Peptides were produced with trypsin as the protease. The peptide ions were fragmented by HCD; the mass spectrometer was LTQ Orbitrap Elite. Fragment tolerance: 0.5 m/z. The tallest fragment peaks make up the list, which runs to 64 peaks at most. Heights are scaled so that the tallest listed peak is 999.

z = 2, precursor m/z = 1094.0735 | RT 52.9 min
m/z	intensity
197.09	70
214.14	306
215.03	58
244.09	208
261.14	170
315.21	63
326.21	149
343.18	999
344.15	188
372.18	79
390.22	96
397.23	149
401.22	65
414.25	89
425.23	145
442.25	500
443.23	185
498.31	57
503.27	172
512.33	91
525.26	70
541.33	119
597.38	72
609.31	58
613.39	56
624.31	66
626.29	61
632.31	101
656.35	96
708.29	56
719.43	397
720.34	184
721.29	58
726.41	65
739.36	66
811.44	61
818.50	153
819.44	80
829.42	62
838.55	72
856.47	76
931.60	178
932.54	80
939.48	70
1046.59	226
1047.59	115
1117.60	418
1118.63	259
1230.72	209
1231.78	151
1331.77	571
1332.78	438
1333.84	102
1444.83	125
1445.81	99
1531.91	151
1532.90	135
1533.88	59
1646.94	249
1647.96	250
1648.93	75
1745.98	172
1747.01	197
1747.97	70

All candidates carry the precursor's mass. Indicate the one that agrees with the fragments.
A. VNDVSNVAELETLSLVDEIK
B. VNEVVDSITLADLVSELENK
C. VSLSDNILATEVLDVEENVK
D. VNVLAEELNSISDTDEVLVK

VNEVVDSITLADLVSELENK, candidate B.

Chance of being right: 0.99
Peak identities: y2 261.14, y3 390.22, y4 503.27, y5 632.31, y6 719.43, y7 818.50, y8 931.60, y9 1046.59, y10 1117.60, y11 1230.72, y12 1331.77, y13 1444.83, y14 1531.91, y15 1646.94, y16 1745.98, b2 214.14, b3 343.18, b4 442.25, b5 541.33, b6 656.35, b8 856.47, y2-NH3 244.09, y3-H2O 372.18, b2-NH3 197.09, b3-NH3 326.21, b4-NH3 425.23, b7-NH3 726.41, b8-H2O 838.55, b9-H2O 939.48, a3 315.21, a4 414.25, b4 13C 443.23, y6 13C 720.34, y7 13C 819.44, y8 13C 932.54, y9 13C 1047.59, y10 13C 1118.63, y11 13C 1231.78, y12 13C 1332.78, y13 13C 1445.81, y14 13C 1532.90, y15 13C 1647.96, y16 13C 1747.01